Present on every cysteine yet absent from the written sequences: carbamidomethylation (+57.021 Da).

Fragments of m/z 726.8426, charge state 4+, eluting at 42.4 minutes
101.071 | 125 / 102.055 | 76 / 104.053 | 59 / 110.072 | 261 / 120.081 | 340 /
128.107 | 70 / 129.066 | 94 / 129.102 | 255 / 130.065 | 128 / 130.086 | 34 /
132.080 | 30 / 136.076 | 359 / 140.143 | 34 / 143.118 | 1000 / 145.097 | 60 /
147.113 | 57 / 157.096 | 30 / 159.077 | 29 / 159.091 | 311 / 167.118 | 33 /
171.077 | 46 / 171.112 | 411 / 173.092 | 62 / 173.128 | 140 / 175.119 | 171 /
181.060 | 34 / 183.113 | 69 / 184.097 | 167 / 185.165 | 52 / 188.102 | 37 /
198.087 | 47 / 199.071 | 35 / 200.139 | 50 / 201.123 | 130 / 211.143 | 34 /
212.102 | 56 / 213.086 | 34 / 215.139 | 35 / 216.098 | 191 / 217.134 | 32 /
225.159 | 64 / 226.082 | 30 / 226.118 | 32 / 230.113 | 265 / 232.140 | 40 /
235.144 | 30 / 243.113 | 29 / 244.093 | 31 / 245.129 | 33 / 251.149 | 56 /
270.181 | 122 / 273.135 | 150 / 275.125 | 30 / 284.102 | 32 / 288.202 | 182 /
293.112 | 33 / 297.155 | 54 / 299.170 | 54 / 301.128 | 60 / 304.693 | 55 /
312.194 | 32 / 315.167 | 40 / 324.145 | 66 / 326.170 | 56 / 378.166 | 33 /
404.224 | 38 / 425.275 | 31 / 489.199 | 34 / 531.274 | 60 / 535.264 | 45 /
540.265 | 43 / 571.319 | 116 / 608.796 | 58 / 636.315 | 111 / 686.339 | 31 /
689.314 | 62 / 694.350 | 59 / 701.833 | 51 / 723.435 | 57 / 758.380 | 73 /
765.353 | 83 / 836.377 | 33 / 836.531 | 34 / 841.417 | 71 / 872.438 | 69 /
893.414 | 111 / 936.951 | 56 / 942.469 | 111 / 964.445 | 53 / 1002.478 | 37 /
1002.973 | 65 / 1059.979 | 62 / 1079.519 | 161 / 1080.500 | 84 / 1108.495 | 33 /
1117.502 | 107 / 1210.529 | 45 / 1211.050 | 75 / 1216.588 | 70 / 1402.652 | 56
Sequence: GIVTNWDDMEK[Succinyl]IWHHTFYNELR, 0.90
Modified residues: succinylation on K11
Elemental formula: C132H186N34O39S
Mass error: +2.6 ppm
Measured neutral mass: 2903.341 Da
Annotated peaks:
| m/z | ion |
|---|---|
| 175.119 | y1 |
| 288.202 | y2 |
| 694.350 | y5 |
| 841.417 | y6 |
| 942.469 | y7 |
| 1079.519 | y8 |
| 540.265 | y8++ |
| 1216.588 | y9 |
| 608.796 | y9++ |
| 1402.652 | y10 |
| 701.833 | y10++ |
| 758.380 | y11++ |
| 872.438 | y12++ |
| 936.951 | y13++ |
| 1002.478 | y14++ |
| 1059.979 | y15++ |
| 1117.502 | y16++ |
| 1210.529 | y17++ |
| 171.112 | b2 |
| 270.181 | b3 |
| 1108.495 | y16-H2O++ |
| 836.377 | b13-NH3++ |
| 143.118 | a2 |
| 173.128 | VT-CO internal |
| 183.113 | VT-H2O internal |
| 188.102 | TN-CO internal |
| 198.087 | TN-H2O internal |
| 201.123 | VT internal |
| 216.098 | TN internal |
| 226.082 | NE-H2O internal |
| 244.093 | NE internal |
| 273.135 | NW-CO internal |
| 275.125 | HH internal |
| 297.155 | VTN-H2O internal |
| 301.128 | NW internal |
| 315.167 | VTN internal |
| 324.145 | WH internal |
| 489.199 | MEK[Succinyl] internal |
| 102.055 | Imm-E |
| 104.053 | Imm-M |
| 110.072 | Imm-H |
| 120.081 | Imm-F |
| 136.076 | Imm-Y |
| 159.091 | Imm-W |
| 1002.973 | y14++ 13C |

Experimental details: Sample origin: Mus musculus. Experimental condition: strain: C57BL/6; material: brain tissue; treatment: sham (saline injection); time: 3 days after surgery; extract: succinyllysine-enriched peptides. Digestion was done with trypsin. Acquired on Q Exactive HF with HCD.